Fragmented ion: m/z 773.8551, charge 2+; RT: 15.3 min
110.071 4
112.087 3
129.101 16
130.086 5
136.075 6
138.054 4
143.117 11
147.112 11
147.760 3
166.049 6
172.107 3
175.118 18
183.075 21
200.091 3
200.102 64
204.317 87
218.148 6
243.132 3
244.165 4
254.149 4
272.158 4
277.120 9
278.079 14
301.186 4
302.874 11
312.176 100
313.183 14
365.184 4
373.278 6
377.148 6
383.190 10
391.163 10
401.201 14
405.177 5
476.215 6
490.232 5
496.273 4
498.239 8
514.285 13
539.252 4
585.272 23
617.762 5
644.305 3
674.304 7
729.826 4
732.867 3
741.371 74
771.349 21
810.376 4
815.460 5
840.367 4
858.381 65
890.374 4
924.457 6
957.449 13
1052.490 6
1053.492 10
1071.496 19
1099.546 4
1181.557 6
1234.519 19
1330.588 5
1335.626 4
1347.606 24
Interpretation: AQIM[+31.9898]NVSWSADHR
Confidence: 0.90
Modified residues: dioxidation on M4
Chemical formula: C64H99N21O22S
Theoretical neutral mass: 1545.6994 Da
Mass error: -2.4 ppm
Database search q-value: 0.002
Protein: Lipoamide acyltransferase component of branched-chain alpha-keto acid dehydrogenase complex, mitochondrial (Dbt, P53395)
Neutral mass: 1545.696 Da
Residues whose order the peaks leave open: A1-Q2, A10-D11
Interpreted peaks:
110.071 4 immonium H
112.087 3 immonium R-NH3
129.101 16 ?
130.086 5 ?
136.075 6 ?
138.054 4 ?
143.117 11 ?
147.112 11 ?
147.760 3 ?
166.049 6 ?
172.107 3 a(2)
175.118 18 y(1)
183.075 21 b(2)-NH3
200.091 3 ?
200.102 64 b(2)
204.317 87 ?
218.148 6 ?
243.132 3 ?
244.165 4 ?
254.149 4 ?
272.158 4 ?
277.120 9 int(IM[+31.9898])
278.079 14 int(M[+31.9898]N)
301.186 4 ?
302.874 11 ?
312.176 100 y(2)
313.183 14 b(3)
365.184 4 ?
373.278 6 ?
377.148 6 int(M[+31.9898]NV)
383.190 10 ?
391.163 10 int(IM[+31.9898]N)
401.201 14 ?
405.177 5 int(QIM[+31.9898])
476.215 6 b(4)
490.232 5 int(IM[+31.9898]NV)
496.273 4 ?
498.239 8 y(4)
514.285 13 ?
539.252 4 ?
585.272 23 y(5)
617.762 5 y(10)++
644.305 3 ?
674.304 7 y(11)++
729.826 4 y(12)-NH3++
732.867 3 ?
741.371 74 ?
771.349 21 y(6)
810.376 4 ?
815.460 5 ?
840.367 4 y(7)-H2O
858.381 65 y(7)
890.374 4 ?
924.457 6 ?
957.449 13 y(8)
1052.490 6 ?
1053.492 10 ?
1071.496 19 y(9)
1099.546 4 ?
1181.557 6 ?
1234.519 19 y(10)
1330.588 5 y(11)-NH3
1335.626 4 ?
1347.606 24 y(11)

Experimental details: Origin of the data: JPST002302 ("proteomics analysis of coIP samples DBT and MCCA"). The sample was prepared from Mus musculus. Experimental condition: genotype: wild type; treatment: anti-DBT antibody pull-down. For digestion, trypsin was used. Precursors were fragmented using HCD; instrument: Q Exactive.